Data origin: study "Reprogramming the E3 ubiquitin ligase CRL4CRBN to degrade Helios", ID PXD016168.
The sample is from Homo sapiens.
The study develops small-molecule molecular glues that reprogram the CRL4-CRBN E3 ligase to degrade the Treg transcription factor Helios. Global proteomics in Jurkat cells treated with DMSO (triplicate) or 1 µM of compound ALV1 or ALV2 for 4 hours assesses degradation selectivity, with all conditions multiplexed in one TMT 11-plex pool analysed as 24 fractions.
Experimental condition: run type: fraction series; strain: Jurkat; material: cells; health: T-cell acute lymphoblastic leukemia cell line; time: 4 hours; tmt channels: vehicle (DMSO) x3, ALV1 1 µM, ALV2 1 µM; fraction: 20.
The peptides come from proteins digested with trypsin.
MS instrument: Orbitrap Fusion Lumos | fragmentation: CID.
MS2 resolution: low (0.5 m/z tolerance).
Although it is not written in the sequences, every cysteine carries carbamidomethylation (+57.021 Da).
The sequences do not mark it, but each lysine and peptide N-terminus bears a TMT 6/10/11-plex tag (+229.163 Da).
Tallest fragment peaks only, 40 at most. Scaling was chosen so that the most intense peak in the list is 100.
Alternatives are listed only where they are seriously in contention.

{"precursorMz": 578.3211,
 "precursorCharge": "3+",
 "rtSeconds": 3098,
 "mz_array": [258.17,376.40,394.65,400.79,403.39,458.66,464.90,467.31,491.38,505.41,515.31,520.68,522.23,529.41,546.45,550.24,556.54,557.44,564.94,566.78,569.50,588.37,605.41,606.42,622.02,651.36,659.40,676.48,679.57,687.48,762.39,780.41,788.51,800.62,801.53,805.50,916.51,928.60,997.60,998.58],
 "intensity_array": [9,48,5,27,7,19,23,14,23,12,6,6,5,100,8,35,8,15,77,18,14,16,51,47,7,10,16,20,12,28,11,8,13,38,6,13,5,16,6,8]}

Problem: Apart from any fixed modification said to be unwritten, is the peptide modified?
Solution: Modifications to report: none.

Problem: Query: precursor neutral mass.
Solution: Computed: 1731.941 Da. Method: (m/z − 1.00728) × 3.

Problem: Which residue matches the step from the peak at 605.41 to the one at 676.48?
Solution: Subtraction gives 71.07, which matches the residue mass of alanine (A) (71.04).

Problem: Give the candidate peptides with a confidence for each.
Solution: VTEQIQEANDK
Estimated probability: 99%
Other possibilities: n/a

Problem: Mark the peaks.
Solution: y1 (376.40); b5++ (400.79); y5++ (403.39); b6++ (464.90); y6++ (467.31); y2 (491.38); b7++ (529.41); b8++ (564.94); y3 (605.41); b9++ (622.02); y4-NH3 or a4 (659.40); y4 (676.48); b10++ (679.57); b4 (687.48); y5-NH3 (788.51); b5 (800.62); b5 13C (801.53); y5 (805.50); y6-NH3 (916.51); b6 (928.60)

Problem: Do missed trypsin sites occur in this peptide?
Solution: It has none.

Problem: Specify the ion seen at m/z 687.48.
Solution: The annotation at m/z 687.48 is b4, which stands for the first 4 residues (VTEQ), charge 1+.